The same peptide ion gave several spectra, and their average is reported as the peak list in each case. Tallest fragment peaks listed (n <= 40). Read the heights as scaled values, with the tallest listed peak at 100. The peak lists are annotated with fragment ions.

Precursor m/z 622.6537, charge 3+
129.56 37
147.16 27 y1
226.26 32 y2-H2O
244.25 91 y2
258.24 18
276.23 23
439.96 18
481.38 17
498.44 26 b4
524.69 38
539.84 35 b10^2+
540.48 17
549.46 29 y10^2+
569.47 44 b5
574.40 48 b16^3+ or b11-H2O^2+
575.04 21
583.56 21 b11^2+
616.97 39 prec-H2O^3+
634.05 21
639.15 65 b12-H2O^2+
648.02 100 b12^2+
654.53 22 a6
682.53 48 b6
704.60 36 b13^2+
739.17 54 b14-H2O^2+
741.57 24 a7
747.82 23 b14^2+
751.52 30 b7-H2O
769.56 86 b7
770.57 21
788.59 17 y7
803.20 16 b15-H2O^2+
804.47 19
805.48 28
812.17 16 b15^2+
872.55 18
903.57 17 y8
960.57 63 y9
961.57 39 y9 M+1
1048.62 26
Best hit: RLNNALSHGDSEISQPK
ID confidence: 99%
Alternatives: nothing close
PTMs: none
Backbone bonds with an ion: 13 of 16

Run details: The sample was prepared from Zea mays. The data were collected using HCD fragmentation. Fragment masses are of low resolution, good to about 0.5 m/z.